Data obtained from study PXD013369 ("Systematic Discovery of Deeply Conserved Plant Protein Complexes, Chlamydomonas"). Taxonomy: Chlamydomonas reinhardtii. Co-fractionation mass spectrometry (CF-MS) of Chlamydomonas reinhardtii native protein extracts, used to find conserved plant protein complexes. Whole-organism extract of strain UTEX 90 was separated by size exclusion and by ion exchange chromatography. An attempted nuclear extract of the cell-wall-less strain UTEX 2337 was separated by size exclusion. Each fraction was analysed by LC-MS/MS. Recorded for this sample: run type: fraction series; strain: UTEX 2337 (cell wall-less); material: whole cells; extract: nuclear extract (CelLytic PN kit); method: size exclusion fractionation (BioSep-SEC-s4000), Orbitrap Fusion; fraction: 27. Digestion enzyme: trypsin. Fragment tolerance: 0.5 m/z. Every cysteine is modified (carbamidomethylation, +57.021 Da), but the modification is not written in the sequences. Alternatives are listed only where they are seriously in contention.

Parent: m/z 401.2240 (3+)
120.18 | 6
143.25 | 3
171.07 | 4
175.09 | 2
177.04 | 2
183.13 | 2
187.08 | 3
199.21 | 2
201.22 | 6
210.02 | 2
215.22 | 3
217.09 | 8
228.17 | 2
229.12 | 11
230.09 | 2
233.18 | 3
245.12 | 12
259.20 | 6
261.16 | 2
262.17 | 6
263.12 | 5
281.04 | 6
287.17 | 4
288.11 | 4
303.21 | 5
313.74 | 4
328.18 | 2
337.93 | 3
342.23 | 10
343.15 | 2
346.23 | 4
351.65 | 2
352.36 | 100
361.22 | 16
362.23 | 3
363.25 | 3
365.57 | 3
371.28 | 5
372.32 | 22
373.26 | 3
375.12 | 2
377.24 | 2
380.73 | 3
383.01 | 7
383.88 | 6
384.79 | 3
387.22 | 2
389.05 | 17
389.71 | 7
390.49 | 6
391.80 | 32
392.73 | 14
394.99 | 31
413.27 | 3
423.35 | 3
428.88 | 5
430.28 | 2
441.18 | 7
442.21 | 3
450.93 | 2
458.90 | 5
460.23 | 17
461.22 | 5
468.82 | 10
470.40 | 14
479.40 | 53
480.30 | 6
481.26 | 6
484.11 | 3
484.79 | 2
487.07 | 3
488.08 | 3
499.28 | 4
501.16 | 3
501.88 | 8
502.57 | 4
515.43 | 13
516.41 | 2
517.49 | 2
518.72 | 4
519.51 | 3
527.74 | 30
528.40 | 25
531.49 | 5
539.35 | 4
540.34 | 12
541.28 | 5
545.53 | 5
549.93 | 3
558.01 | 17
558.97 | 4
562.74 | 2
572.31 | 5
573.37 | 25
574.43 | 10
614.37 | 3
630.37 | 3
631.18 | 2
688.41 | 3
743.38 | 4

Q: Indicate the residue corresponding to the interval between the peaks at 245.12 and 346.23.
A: Subtraction gives 101.11, which matches the residue mass of threonine (T) (101.05).

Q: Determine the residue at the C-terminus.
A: Arginine (R).

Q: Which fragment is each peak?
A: {"y1+ +R": 175.09, "y2+ +K": 303.21, "y6+": 743.38, "y6++": 372.32, "y8++ +TL": 479.40, "y9++ +P": 527.74, "y9+++": 352.36, "b2+ +FP": 245.12, "b3+ +T": 346.23, "y8-H2O++": 470.40, "a2+": 217.09}

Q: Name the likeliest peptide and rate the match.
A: FPTLPEVDKR - 0.99

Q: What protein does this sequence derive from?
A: OCRE domain-containing protein (CHLRE_04g221350v5, A0A2K3DUA0), residues 3 to 12.

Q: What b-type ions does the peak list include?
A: b2 and b3.

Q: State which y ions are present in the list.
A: y1, y2, y6, y8 and y9.

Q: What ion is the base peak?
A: The signal at m/z 352.36 is annotated y9+++: the last 9 residues (PTLPEVDKR), charge 3+.